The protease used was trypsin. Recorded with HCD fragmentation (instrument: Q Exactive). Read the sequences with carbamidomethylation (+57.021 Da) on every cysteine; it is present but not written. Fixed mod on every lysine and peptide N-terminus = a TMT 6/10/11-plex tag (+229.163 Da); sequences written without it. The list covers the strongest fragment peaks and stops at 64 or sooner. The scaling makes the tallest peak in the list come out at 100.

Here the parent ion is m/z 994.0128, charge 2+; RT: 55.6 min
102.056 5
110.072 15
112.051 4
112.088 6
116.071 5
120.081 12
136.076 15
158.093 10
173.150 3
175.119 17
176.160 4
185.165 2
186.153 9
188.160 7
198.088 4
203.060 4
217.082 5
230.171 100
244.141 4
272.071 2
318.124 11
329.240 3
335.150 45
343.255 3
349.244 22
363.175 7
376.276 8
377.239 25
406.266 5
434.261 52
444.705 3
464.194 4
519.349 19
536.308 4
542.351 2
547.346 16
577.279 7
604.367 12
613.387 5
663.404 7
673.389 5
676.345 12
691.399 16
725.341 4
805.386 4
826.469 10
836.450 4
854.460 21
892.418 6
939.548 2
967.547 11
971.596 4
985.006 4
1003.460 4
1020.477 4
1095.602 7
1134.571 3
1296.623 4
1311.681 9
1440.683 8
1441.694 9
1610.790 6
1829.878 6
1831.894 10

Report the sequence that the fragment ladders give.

With a charge of 2+, the precursor at m/z 994.0128 amounts to 1986.011 Da as a neutral molecule.

Take water plus a proton (19.018) as the start and read the y series from the C-terminus:
y1 175.119: +156.101 = R
y2 335.150: +160.031 = C(+57.02)
y3 464.194: +129.044 = E
y4 577.279: +113.085 = L/I
y5 676.345: +99.066 = V
y6 805.386: +129.041 = E
y7 892.418: +87.032 = S
y8 1020.477: +128.059 = Q
y10 1296.623: +276.146 = a gap, perhaps L/I + Y
y12 1440.683: +144.060 = a gap, perhaps G + S
y14 1610.790: +170.107 = a gap, perhaps A + V, or G + L/I
From the end of the y ladder to the whole peptide (MH+): 376.23 = F with the terminal +229.16

Start at 1.007 (a proton) and follow the b series from the N-terminus:
b1 377.239: +376.232 = F with the terminal +229.16
b2 434.261: +57.022 = G
b3 547.346: +113.085 = L/I
b4 604.367: +57.021 = G
b5 691.399: +87.032 = S
b6 854.460: +163.061 = Y
b7 967.547: +113.087 = L/I
b8 1095.602: +128.055 = Q
b10 1311.681: +216.079 = a gap, perhaps D + T, or E + S

The peptide matched here is FGIGSYLQSEVIECR; its mass is calculated as 1986.008 Da. Telling L from I takes more than these masses.

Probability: 0.99
Fragment assignments: immonium E at 102.056, immonium R-17 at 112.088, immonium F at 120.081, immonium Y at 136.076, y1-17 at 158.093, y1 at 175.119, internal SE at 217.082, intact tag at 230.171, y2-17 at 318.124, y2 at 335.150, a1 at 349.244, b1 at 377.239, a2 at 406.266, b2 at 434.261, y3 at 464.194, a3 at 519.349, b3 at 547.346, y4 at 577.279, b4 at 604.367, a5 at 663.404, b5-18 at 673.389, y5 at 676.345, b5 at 691.399, y6 at 805.386, a6 at 826.469, b6-18 at 836.450, b6 at 854.460, y7 at 892.418, a7 at 939.548, b7 at 967.547, prec-18^2+ at 985.006, y8-17 at 1003.460, y8 at 1020.477, b8 at 1095.602, y10 at 1296.623, b10 at 1311.681, y12 at 1440.683, y12 iso1 at 1441.694, y14 at 1610.790